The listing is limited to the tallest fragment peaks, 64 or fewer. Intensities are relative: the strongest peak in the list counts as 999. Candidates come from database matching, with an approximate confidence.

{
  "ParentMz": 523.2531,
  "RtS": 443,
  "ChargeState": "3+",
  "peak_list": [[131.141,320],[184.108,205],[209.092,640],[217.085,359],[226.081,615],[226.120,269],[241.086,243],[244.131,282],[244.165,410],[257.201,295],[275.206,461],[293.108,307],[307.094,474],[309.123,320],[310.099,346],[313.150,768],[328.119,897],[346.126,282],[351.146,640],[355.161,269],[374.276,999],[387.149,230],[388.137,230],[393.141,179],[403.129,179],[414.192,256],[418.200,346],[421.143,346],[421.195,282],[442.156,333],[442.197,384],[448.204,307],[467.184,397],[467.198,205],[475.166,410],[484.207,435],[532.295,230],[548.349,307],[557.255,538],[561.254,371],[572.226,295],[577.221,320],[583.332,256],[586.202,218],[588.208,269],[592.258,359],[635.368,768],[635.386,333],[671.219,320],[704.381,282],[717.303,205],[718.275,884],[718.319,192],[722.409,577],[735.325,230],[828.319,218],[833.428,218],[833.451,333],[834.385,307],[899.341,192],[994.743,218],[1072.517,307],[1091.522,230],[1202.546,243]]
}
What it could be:
* DKSEEEQSSSSVKK, confident
Theoretical neutral mass: 1566.7373 Da
Precursor mass error: +0.1 ppm
Matched intensity: 34%
Bonds covered: 7 of 13
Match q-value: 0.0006
Observed mass: 1566.737 Da
Annotated peaks:
  226.120 b2-H2O
  244.131 b2
  275.206 y2
  313.150 b3-H2O
  346.126 internal SEE
  374.276 y3
  388.137 internal EEE
  442.197 b4-H2O
  467.198 b8²⁺
  475.166 internal SEEE
  548.349 y5
  572.226 b5-NH3
  635.368 y6
  704.381 y7-H2O
  718.275 b6
  722.409 y7
  833.428 y8-NH3
  1091.522 y10-NH3

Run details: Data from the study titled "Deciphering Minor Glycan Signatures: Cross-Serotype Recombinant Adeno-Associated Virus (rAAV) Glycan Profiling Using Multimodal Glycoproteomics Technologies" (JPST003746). The sample: organism: adeno-associated virus (recombinant vector); strain: AAV serotype 5; material: purified recombinant AAV vector preparation. Digestion protease: Asp-N. The mass spectrometer used for acquisition was timsTOF fleX MALDI-2.